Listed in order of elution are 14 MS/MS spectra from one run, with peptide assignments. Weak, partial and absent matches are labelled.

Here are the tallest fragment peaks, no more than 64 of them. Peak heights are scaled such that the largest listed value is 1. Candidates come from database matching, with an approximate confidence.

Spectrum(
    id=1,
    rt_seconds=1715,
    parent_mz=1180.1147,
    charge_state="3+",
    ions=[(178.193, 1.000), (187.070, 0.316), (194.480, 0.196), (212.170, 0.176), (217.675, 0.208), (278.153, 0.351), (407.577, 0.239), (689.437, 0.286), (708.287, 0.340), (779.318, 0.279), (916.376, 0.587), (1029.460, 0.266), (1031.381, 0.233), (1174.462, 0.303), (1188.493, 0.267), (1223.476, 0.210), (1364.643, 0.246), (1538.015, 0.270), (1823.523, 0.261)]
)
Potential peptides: {"GEEC(+57.02)EDENEAEGKGDNEGEDEGEIHAEDGEMK via the M+1 peak": "about even"}
Fragment annotation: 916.38 is y8, 278.15 is y2, 708.29 is y6, 187.07 is b2, 779.32 is y7, 1029.46 is y9

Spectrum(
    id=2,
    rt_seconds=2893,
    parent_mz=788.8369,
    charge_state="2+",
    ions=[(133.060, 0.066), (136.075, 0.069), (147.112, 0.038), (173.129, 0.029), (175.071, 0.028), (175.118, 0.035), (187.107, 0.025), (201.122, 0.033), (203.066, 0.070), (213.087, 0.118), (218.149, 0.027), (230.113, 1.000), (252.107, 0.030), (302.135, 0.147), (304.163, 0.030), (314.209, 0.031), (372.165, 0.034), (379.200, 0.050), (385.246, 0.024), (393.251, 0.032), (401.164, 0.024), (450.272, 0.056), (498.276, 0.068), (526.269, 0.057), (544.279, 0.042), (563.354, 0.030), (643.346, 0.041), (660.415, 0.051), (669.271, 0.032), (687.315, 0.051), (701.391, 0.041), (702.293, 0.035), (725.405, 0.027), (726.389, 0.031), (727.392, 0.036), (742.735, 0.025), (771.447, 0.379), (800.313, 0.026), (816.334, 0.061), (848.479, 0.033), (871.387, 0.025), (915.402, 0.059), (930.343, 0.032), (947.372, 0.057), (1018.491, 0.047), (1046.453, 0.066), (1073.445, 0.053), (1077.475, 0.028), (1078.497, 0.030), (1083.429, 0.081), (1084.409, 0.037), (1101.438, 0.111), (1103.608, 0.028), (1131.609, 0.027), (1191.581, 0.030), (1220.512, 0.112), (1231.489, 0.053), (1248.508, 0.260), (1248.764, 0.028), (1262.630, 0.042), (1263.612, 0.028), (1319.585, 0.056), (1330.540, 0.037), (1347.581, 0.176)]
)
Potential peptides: {"SDVMNNSESHFVPN": "more likely than not"}
Fragment annotation: 230.11 is y2, 1248.51 is b11, 1347.58 is b12, 302.14 is b3, 213.09 is y2-NH3, 1101.44 is b10, 1083.43 is b10-H2O, 203.07 is b2, 133.06 is y1, 1231.49 is b11-NH3, 1330.54 is b12-NH3, 1084.41 is b10-NH3, 372.17 is SHF internal, 175.07 is a2

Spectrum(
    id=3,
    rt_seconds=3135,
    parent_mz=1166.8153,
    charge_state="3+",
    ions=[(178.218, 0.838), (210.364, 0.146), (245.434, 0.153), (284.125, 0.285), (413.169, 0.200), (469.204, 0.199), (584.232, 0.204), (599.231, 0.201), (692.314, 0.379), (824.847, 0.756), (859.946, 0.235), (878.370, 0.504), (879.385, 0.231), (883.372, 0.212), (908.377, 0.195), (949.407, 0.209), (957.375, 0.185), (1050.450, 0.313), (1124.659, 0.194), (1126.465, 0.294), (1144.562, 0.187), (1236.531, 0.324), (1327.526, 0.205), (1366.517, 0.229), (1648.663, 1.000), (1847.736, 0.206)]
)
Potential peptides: {"ENPGGQEDVAEAESTGEM(+15.99)PGEEGETAGEGETEEK via the M+3 peak": "about even"}
Fragment annotation: 1648.66 is y16, 824.85 is y16²⁺, 878.37 is y8, 692.31 is y6, 1236.53 is y12, 1050.45 is y10, 1126.47 is b11, 284.13 is PGE internal, 949.41 is y9, 1847.74 is b18, 584.23 is PGGQED internal, 599.23 is PGEEGE internal, 413.17 is PGEE internal, 469.20 is PGGQE internal, 908.38 is b9-H2O

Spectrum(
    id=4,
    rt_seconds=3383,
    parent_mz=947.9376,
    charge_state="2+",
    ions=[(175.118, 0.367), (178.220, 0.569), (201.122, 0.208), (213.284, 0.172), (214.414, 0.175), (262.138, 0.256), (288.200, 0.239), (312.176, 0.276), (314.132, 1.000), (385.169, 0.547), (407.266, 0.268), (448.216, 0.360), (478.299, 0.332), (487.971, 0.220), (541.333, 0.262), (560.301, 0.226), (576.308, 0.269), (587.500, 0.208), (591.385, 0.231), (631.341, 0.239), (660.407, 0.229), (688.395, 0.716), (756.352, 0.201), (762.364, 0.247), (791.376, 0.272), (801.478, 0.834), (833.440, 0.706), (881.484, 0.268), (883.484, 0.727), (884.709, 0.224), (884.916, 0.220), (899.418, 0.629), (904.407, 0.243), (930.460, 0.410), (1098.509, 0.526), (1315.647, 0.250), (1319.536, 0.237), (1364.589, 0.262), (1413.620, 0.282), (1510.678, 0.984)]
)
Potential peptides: {"PTDAPWEAQHADKWDK": "highly likely"}
Fragment annotation: 314.13 is b3, 1510.68 is y12, 899.42 is y15²⁺, 385.17 is b4, 1098.51 is y9, 448.22 is y3, 791.38 is y13²⁺, 576.31 is y4, 262.14 is y2, 762.36 is y6, 1319.54 is b12

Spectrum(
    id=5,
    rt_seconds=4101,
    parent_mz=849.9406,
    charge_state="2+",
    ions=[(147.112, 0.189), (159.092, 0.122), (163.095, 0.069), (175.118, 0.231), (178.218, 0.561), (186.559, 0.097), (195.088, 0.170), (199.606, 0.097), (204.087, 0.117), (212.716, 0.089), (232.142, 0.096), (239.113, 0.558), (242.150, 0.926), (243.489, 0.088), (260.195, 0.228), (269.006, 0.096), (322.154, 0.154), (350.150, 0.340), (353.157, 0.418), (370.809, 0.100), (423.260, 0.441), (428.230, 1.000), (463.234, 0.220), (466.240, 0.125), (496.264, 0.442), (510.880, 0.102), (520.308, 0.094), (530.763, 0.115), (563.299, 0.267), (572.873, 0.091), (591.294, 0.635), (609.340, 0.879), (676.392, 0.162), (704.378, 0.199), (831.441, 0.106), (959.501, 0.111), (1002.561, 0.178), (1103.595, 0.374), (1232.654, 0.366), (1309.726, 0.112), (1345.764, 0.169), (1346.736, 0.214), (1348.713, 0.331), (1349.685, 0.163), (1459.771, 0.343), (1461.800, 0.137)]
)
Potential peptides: {"THNIETFFIVPSHR via the M+1 peak": "almost certain"}
Fragment annotation: 239.11 is b2, 496.26 is y4, 353.16 is b3, 1103.60 is y9, 1232.65 is y10, 1459.77 is y12, 175.12 is y1, 1002.56 is y8, 466.24 is b4

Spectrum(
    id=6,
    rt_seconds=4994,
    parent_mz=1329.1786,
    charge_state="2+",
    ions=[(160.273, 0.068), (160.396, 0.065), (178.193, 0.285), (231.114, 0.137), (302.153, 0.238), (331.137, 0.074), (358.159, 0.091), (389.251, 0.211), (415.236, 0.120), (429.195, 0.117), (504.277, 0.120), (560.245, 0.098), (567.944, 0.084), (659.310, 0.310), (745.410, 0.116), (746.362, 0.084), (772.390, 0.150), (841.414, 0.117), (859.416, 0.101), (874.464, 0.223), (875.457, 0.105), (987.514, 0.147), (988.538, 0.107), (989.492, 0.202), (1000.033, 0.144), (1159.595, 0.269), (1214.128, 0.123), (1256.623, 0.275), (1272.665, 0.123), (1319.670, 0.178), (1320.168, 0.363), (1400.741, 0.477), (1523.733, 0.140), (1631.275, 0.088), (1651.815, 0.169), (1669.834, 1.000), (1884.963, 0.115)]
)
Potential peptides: {"VMALEDLSKPGDGAIAVDELQDNKK via the M+1 peak": "almost certain"}
Fragment annotation: 1669.83 is y16, 1400.74 is y13, 1320.17 is precursor-NH3²⁺, 659.31 is b6, 1256.62 is b12, 1159.60 is y10, 302.15 is b3, 874.46 is y7, 389.25 is y3, 989.49 is y8, 1319.67 is precursor-H2O²⁺, 1651.82 is y16-H2O, 772.39 is b7, 987.51 is b9, 231.11 is b2, 1272.67 is y11, 504.28 is y4, 415.24 is b4, 841.41 is b8-H2O, 429.20 is ALED internal, 745.41 is y6, 1884.96 is y18, 859.42 is b8, 358.16 is LED internal

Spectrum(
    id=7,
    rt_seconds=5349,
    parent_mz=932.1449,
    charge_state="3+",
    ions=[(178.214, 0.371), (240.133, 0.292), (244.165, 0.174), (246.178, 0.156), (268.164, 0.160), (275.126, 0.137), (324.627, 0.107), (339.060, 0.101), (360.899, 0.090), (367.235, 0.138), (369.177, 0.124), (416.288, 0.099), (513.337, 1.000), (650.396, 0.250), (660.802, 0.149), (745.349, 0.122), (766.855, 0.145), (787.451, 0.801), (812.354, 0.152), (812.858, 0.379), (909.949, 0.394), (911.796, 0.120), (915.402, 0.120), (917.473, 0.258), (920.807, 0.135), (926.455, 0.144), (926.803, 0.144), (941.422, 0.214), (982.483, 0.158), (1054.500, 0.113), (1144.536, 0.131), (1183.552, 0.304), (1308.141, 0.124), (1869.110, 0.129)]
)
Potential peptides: {"KEEYYEVLEHTSDILRHHPGIVK via the M+2 peak": "highly likely"}
Fragment annotation: 513.34 is y5, 787.45 is y7, 812.86 is b13²⁺ iso1, 1183.55 is b9, 240.13 is b2-H2O, 650.40 is y6, 941.42 is b7, 268.16 is PGI internal, 246.18 is y2, 812.35 is b13²⁺, 660.80 is b10²⁺, 367.24 is PGIV internal, 275.13 is HH internal, 369.18 is b3-H2O, 1054.50 is b8, 416.29 is y4

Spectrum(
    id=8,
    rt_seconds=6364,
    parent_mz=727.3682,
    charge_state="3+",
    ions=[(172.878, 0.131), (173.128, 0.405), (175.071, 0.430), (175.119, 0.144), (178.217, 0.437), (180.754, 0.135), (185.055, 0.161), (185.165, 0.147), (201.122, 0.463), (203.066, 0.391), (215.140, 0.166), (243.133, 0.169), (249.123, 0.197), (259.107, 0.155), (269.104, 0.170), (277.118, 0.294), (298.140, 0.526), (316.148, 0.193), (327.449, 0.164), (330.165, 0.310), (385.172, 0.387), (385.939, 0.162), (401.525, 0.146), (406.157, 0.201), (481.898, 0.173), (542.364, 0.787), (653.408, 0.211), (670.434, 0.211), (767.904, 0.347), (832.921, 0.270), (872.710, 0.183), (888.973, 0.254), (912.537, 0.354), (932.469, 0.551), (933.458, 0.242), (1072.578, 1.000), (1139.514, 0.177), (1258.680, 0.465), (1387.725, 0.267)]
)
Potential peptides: {"DSLSLEFESVC(+57.02)LEQPIGKK via the M+1 peak": "almost certain"}
Fragment annotation: 1072.58 is y9, 542.36 is y5, 932.47 is y16²⁺, 298.14 is b3-H2O, 1258.68 is y11, 201.12 is SL internal, 175.07 is a2, 173.13 is SL-CO internal, 203.07 is b2, 385.17 is b4-H2O, 912.54 is y8, 767.90 is y13²⁺, 330.17 is SLE internal, 277.12 is EF internal, 1387.73 is y12, 888.97 is y15²⁺, 653.41 is y6-NH3, 670.43 is y6, 406.16 is EFE internal, 249.12 is EF-CO internal, 316.15 is b3, 243.13 is LE internal, 215.14 is LE-CO internal, 185.06 is b2-H2O, 259.11 is EF-H2O internal

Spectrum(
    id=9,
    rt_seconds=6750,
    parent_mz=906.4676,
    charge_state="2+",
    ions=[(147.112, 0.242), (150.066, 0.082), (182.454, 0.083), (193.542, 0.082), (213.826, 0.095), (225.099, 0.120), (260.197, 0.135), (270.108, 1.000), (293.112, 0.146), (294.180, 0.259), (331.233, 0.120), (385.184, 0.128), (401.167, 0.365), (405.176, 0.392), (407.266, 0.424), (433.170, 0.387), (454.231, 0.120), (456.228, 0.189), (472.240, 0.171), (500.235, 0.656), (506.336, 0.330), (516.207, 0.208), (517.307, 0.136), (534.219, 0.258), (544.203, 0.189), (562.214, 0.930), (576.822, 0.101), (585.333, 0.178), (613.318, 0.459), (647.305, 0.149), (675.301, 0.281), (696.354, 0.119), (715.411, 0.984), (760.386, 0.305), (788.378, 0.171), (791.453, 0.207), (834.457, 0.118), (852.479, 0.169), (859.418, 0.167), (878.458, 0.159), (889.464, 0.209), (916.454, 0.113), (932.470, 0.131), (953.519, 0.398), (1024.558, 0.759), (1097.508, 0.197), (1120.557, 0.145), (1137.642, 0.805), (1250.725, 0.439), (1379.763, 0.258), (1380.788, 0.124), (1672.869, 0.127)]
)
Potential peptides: {"PGDYEILATHPTWALK": "almost certain"}
Fragment annotation: 270.11 is b3, 715.41 is y6, 562.21 is b5, 1137.64 is y10, 1024.56 is y9, 1250.73 is y11, 953.52 is y8, 405.18 is a4, 433.17 is b4, 760.39 is a7, 675.30 is b6, 1379.76 is y12, 534.22 is a5, 147.11 is y1, 544.20 is b5-H2O, 788.38 is b7, 852.48 is y7, 859.42 is b8, 647.31 is a6, 293.11 is YE internal, 517.31 is y4, 260.20 is y2, 385.18 is PTW internal, 331.23 is y3, 834.46 is y7-H2O

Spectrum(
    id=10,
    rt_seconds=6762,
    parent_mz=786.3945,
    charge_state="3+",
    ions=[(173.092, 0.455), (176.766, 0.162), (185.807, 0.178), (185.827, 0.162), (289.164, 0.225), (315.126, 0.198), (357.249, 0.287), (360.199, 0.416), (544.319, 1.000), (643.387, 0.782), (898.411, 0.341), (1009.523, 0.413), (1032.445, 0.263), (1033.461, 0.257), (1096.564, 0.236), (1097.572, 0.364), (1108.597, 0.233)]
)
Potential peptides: {"TAVDGPDLEMLTGQ(+0.98)ERVALANR": "about even"}
Fragment annotation: 544.32 is y5, 643.39 is y6, 173.09 is b2, 360.20 is y3, 1097.57 is y10-NH3, 898.41 is b9, 289.16 is y2

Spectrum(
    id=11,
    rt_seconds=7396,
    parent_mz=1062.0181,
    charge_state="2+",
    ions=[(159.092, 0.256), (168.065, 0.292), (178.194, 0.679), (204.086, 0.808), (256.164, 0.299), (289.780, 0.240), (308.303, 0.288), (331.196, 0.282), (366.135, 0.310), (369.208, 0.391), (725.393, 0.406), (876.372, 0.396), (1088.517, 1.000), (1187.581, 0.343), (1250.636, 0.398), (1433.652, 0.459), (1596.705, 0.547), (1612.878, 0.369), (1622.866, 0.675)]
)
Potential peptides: {"IAALSAYDMVLVEDDEVNR": "highly likely"}
Fragment annotation: 1088.52 is y9, 1596.71 is y13, 1433.65 is y12, 876.37 is y7, 1187.58 is y10, 256.16 is b3

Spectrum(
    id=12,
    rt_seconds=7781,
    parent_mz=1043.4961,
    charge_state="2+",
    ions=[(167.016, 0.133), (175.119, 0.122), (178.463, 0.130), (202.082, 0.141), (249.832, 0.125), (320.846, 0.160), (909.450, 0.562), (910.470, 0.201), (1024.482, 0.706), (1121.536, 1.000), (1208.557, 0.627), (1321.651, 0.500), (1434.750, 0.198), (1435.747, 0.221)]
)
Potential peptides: {"SNFDSTLISPN(+0.98)SVFSQWR": "highly likely"}
Fragment annotation: 1121.54 is y9, 1024.48 is y8, 1208.56 is y10, 909.45 is y7, 1321.65 is y11, 1435.75 is y12 iso1, 1434.75 is y12, 202.08 is b2, 175.12 is y1

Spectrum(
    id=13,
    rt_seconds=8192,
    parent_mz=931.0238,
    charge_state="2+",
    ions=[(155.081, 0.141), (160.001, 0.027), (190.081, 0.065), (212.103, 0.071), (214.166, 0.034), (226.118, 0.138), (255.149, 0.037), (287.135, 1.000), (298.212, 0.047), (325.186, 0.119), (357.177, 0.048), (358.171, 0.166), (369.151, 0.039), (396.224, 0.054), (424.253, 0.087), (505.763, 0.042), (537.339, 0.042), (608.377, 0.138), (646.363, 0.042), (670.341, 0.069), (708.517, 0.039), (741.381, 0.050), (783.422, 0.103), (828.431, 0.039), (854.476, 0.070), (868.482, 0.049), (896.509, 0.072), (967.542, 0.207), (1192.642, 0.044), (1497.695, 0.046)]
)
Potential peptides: {"LLAEQEVLAPQVVLAPGGG": "highly likely"}
Fragment annotation: 287.14 is y4, 967.54 is b9, 358.17 is y5, 155.08 is PG internal, 608.38 is PQVVLA internal, 226.12 is PQ internal, 325.19 is PQV internal, 783.42 is b7, 424.25 is PQVV internal, 896.51 is b8, 212.10 is PGG internal, 190.08 is y3, 396.22 is APQV internal, 357.18 is QEV internal, 298.21 is b3, 1192.64 is b11, 537.34 is PQVVL internal

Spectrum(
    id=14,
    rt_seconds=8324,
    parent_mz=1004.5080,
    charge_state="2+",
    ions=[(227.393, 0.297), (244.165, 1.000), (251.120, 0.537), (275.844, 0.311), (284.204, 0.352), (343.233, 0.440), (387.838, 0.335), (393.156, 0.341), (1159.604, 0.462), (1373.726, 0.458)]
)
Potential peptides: {"FMNELTLTELDMGVAVPK": "highly likely"}
Fragment annotation: 244.17 is y2, 251.12 is a2, 1159.60 is y11, 1373.73 is y13, 343.23 is y3, 393.16 is b3

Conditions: Source species: Homo sapiens. Experimental condition: material: retinal pigment epithelium, organelle-enriched fraction; clinical group: early AMD (Minnesota Grading System stage 2). Proteolytic enzyme: trypsin. MS instrument: Orbitrap Fusion Lumos.